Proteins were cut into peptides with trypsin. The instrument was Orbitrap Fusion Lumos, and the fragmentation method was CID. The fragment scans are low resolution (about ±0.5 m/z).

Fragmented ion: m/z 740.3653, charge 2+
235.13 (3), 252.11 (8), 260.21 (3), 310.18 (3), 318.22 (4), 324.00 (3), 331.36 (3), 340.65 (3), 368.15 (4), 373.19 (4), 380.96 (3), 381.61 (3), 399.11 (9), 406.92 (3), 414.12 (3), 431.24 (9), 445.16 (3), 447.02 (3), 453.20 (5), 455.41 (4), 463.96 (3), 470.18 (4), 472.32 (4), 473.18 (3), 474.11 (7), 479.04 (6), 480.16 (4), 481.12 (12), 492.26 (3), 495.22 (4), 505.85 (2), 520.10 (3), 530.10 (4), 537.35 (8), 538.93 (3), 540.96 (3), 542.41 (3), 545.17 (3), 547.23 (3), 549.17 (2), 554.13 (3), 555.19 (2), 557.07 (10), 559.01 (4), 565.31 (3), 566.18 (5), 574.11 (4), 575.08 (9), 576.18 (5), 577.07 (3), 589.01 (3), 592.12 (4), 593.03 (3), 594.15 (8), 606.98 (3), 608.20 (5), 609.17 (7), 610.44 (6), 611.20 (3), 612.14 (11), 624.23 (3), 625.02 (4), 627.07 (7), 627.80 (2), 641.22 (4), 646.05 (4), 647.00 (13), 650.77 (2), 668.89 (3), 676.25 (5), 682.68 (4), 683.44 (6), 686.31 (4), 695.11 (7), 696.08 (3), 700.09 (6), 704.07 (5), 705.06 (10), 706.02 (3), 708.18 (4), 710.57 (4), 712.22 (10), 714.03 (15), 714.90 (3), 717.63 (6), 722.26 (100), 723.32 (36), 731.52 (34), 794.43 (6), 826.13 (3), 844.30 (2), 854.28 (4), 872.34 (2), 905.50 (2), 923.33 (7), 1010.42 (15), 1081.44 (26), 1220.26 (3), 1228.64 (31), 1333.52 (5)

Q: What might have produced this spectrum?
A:
#1 NHFASESVYNAIK	confident, 99%

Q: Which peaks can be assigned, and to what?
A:
| m/z | ion |
|---|---|
| 260.21 | y2 |
| 445.16 | y4 |
| 608.20 | y5 |
| 794.43 | y7 |
| 923.33 | y8 |
| 1010.42 | y9 |
| 1081.44 | y10 |
| 1228.64 | y11 |
| 252.11 | b2 |
| 399.11 | b3 |
| 470.18 | b4 |
| 557.07 | b5 |
| 686.31 | b6 |
| 872.34 | b8 |
| 575.08 | b10^2+ |
| 1333.52 | b12 |
| 235.13 | b2-17 |
| 854.28 | b8-18 |
| 731.52 | precursor-18^2+ |